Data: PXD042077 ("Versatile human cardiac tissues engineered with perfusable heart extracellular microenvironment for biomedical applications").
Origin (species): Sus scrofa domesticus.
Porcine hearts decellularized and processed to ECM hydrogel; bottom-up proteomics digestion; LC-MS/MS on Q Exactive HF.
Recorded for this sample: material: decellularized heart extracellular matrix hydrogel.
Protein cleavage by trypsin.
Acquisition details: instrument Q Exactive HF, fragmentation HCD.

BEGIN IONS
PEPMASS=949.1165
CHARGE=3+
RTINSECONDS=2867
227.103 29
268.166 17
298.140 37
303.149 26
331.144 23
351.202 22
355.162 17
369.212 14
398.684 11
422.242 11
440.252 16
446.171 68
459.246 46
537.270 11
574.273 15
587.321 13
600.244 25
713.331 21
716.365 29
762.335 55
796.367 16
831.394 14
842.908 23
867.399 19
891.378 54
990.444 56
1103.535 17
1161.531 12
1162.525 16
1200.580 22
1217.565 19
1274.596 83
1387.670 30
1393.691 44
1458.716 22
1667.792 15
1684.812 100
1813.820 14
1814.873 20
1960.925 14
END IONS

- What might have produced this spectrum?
  1. [+57.0215]-IC[+57.0215]DPGLTAFEPEALGNLVEGMDFHR 90%

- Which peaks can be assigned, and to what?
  [(459.246, "y3"), (574.273, "y4"), (762.335, "y6"), (891.378, "y7"), (990.444, "y8"), (1103.535, "y9"), (1217.565, "y10"), (1274.596, "y11"), (1387.670, "y12"), (1458.716, "y13"), (1684.812, "y15"), (842.908, "y15(2+)"), (1960.925, "y17"), (1200.580, "y22(2+)"), (331.144, "b2"), (446.171, "b3"), (600.244, "b5"), (713.331, "b6"), (1161.531, "b10"), (1667.792, "y15-NH3"), (796.367, "b7-H2O"), (867.399, "b8-H2O"), (303.149, "a2"), (227.103, "int EP"), (268.166, "int PGL"), (298.140, "int PEA"), (369.212, "int PGLT"), (440.252, "int PGLTA"), (587.321, "int PGLTAF"), (1162.525, "b10 13C")]